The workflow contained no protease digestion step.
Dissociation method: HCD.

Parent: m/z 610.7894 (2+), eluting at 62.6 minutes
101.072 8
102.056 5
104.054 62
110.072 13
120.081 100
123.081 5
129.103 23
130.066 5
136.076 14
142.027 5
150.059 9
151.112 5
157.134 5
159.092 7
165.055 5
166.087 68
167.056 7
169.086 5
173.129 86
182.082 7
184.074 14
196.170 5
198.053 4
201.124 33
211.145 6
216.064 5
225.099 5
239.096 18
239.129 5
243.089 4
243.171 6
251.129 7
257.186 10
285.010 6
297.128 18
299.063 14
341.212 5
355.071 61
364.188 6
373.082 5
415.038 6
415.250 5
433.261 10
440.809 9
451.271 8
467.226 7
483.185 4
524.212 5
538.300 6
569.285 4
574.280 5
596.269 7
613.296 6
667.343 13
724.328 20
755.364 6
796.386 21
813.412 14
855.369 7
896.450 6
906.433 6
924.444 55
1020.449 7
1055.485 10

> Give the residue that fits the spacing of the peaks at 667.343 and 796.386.
That is a gap of 129.043, so it matches glutamate (E) (residue mass 129.043).

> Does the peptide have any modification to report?
Negative.

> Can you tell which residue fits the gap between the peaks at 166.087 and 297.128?
Spacing 131.041 -> methionine (M), residue mass 131.040.

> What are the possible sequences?
SILSHEEQMF [0.99]

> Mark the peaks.
120.081 → Imm-F
173.129 → a2
166.087 → y1
104.054 → Imm-M
924.444 → b8
201.124 → b2
796.386 → b7
297.128 → y2
110.072 → Imm-H
667.343 → b6
1055.485 → b9
101.072 → Imm-Q
451.271 → int ILSH
1020.449 → y8
467.226 → int LSHE
906.433 → b8-H2O
538.300 → b5
896.450 → a8
102.056 → Imm-E
524.212 → int HEEQ
225.099 → int SH
483.185 → int SHEE

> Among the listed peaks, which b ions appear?
b2, b5, b6, b7, b8 and b9.

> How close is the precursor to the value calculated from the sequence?
Error +8.1 ppm vs. calculated m/z 610.7844.

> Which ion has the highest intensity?
m/z 120.081 is Imm-F: the immonium ion of phenylalanine.